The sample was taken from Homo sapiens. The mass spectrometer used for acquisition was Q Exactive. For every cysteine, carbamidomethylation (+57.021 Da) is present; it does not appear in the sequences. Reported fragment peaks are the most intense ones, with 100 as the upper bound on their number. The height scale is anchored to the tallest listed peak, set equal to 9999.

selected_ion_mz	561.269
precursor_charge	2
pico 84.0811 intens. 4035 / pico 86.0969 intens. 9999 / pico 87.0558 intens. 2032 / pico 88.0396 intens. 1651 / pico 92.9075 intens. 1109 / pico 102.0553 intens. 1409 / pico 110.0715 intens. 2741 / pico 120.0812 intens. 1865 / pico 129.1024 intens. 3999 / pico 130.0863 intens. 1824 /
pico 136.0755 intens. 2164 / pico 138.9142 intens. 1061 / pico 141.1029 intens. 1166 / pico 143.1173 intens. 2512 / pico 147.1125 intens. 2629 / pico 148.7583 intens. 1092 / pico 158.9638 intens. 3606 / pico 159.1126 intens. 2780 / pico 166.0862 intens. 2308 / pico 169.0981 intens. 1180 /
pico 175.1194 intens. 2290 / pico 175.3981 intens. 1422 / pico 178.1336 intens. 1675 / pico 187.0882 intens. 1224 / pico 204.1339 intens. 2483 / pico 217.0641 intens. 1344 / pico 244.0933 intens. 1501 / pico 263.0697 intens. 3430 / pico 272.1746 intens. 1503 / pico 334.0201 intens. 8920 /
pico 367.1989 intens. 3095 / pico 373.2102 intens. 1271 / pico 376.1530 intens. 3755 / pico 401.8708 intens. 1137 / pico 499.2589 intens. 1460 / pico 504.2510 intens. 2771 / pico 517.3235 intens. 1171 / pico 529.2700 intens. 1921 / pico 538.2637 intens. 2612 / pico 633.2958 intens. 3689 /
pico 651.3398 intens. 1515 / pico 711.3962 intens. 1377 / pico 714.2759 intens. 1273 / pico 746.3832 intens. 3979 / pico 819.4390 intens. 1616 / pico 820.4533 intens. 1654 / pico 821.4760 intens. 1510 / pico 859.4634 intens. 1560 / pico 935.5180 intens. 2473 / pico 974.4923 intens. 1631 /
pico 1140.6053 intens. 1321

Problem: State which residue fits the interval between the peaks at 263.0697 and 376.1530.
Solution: Peak-to-peak difference 113.0833; matches leucine or isoleucine (L/I), residue mass 113.0841.

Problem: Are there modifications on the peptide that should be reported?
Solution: Yes, oxidation on M1.

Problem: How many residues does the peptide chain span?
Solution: A total of 9 residues.

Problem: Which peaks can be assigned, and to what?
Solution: 147.1125 y1 +K | 204.1339 y2 +G | 367.1989 y3 +Y | 504.2510 y4 +H | 633.2958 y5 +E | 746.3832 y6 +I | 859.4634 y7 +L | 974.4923 y8 +D | 263.0697 b2 +M[+15.9949]D | 376.1530 b3 +L | 129.1024 y1-18 | 130.0863 y1-17 | 529.2700 prec-64^2 | 84.0811 Imm-K-17 | 86.0969 Imm-L/I | 88.0396 Imm-D | 102.0553 Imm-E | 110.0715 Imm-H | 136.0755 Imm-Y

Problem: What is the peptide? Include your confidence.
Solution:
#1 M[+15.9949]DLIEHYGK | 99%

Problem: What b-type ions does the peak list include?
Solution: b2 and b3.

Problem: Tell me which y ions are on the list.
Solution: y1, y2, y3, y4, y5, y6, y7 and y8.